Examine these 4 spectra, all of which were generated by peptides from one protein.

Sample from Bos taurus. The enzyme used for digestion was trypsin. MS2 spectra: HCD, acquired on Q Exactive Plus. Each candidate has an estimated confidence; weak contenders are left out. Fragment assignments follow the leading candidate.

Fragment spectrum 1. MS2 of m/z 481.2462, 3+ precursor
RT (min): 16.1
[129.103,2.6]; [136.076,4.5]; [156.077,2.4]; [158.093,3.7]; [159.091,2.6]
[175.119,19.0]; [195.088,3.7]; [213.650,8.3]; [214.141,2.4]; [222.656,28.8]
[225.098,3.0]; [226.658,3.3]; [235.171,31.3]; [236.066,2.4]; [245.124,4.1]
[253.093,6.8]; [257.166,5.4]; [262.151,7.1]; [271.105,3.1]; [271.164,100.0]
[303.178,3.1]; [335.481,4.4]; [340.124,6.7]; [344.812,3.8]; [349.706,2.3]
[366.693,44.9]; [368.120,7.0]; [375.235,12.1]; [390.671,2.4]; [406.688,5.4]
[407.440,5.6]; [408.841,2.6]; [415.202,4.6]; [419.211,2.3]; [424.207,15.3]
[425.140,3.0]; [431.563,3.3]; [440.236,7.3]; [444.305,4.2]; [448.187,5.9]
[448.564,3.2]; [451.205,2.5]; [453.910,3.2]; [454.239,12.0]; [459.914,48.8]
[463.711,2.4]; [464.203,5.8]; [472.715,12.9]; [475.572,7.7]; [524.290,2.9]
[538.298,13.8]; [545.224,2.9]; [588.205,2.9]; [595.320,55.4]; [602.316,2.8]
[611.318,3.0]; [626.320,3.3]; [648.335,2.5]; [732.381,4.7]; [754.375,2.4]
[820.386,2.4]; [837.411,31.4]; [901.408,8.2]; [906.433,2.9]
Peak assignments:
y_1	175.12
y_2	303.18
y_3	440.24
y_4	626.32
y_5	754.38
y_6	901.41
y_6(2+)	451.21
b_3(2+)	213.65
b_4(2+)	271.16
y_1-NH3	158.09
y_6-CH4SO	837.41
y_6-CH4SO(2+)	419.21
b_4-NH3	524.29
p-CH4SO(3+)	459.91
p-NH3(3+)	475.57
Imm-W	159.09
Putative peptide: RIRDM(ox)QWHQR (0.99)

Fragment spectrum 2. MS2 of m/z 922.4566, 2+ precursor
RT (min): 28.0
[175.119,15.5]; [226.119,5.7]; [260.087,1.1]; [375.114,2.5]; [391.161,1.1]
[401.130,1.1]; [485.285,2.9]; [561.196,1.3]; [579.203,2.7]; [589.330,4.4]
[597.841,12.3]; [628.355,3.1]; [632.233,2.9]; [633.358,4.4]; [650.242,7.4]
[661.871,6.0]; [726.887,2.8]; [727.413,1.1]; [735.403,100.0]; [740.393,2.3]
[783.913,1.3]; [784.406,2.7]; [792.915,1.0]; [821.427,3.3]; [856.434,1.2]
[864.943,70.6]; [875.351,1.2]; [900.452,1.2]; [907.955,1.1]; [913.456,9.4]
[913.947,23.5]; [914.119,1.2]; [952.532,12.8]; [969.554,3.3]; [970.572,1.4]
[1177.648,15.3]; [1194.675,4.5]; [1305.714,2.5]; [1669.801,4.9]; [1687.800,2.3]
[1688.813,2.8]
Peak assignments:
y_1	175.12
y_8	969.55
y_8(2+)	485.29
y_10	1194.68
y_10(2+)	597.84
y_11(2+)	633.36
y_12(2+)	661.87
y_13(2+)	735.40
y_14(2+)	792.92
y_15(2+)	821.43
y_16(2+)	864.94
b_3	260.09
b_4	375.11
b_6	579.20
b_7	650.24
b_9	875.35
b_16	1669.80
y_5-NH3	628.36
y_6-NH3	727.41
y_8-NH3	952.53
y_10-NH3	1177.65
y_10-NH3(2+)	589.33
y_12-NH3	1305.71
y_13-NH3(2+)	726.89
y_14-H2O(2+)	783.91
y_14-NH3(2+)	784.41
y_16-NH3(2+)	856.43
b_6-H2O	561.20
b_7-H2O	632.23
p-H2O(2+)	913.46
p-NH3(2+)	913.95
internal PQ	226.12
internal DFGA	391.16
Putative peptide: DSGDFGAPQPQVQSVRR (0.99)

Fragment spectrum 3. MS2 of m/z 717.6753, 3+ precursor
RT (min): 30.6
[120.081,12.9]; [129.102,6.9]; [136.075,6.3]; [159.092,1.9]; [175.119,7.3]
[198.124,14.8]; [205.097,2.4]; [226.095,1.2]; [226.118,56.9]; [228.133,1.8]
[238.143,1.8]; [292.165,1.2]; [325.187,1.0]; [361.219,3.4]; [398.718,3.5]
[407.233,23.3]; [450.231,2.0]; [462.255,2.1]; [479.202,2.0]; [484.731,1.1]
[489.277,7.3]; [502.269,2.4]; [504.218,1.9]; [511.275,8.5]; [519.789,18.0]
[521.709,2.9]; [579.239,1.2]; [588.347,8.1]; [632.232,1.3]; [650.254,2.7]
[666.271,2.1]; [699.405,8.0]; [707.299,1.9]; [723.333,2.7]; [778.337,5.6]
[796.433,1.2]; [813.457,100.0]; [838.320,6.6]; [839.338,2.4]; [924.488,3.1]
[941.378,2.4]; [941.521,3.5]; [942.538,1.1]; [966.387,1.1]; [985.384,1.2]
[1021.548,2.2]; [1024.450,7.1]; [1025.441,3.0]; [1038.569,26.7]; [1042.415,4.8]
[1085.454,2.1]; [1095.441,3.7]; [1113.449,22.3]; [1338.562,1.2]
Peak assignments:
y_1	175.12
y_3	361.22
y_4	489.28
y_5	588.35
y_7	813.46
y_7(2+)	407.23
y_8	941.52
y_9	1038.57
y_9(2+)	519.79
b_5	579.24
b_6	666.27
b_8	838.32
b_9	985.38
b_10	1042.42
b_10(2+)	521.71
b_11	1113.45
b_13	1338.56
y_7-NH3	796.43
y_7-NH3(2+)	398.72
y_8-NH3	924.49
y_8-H2O(2+)	462.26
y_9-NH3	1021.55
y_9-NH3(2+)	511.28
b_11-H2O	1095.44
a_11	1085.45
internal PQ-CO	198.12
internal FG	205.10
internal PQ	226.12
internal QV	228.13
internal YK	292.17
internal PQV	325.19
Imm-F	120.08
Imm-Y	136.08
Putative peptide: GDYKDSGDFGAPQPQVQSVR (0.99)

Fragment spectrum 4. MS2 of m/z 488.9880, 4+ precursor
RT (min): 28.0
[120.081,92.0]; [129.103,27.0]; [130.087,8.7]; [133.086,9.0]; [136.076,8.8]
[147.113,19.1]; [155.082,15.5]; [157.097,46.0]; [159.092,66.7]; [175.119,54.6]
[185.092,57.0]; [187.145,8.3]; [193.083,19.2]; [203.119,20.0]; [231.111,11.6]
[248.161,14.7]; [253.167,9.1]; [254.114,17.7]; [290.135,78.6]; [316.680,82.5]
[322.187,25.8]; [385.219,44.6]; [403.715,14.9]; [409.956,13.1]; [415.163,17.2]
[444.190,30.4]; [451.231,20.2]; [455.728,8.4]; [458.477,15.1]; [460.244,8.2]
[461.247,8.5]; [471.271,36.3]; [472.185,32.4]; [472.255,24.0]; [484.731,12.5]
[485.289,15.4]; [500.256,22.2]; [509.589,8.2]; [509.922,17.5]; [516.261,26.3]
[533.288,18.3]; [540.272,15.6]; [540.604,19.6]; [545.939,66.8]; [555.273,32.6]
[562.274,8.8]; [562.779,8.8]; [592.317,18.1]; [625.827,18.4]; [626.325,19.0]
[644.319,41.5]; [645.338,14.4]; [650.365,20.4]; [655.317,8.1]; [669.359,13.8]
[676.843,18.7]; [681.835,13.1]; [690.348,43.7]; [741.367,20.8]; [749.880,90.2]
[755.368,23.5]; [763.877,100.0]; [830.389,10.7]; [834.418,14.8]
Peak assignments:
y_2	193.08
y_3	290.14
y_10(2+)	562.27
y_11(2+)	655.32
b_3	385.22
b_4	516.26
b_5	644.32
b_11(2+)	690.35
b_12(2+)	763.88
b_12(3+)	509.59
b_13(3+)	555.27
b_2-NH3	253.17
b_11-NH3(2+)	681.84
b_12-NH3(2+)	755.37
p-NH3(4+)	484.73
Imm-F	120.08
Imm-W	159.09
y_10(2+) iso1	562.78
Putative peptide: IRDMQWHQRGAFHPSS (0.99)

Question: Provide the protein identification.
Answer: Beta-crystallin B2 (CRYBB2, P02522).

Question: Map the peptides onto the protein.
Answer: GDYKDSGDFGAPQPQVQSVR (169-188), DSGDFGAPQPQVQSVRR (173-189), RIRDMQWHQR (189-198), IRDMQWHQRGAFHPSS (190-205).

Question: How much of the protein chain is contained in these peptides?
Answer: Sequence coverage is 18% (37 of 205 residues).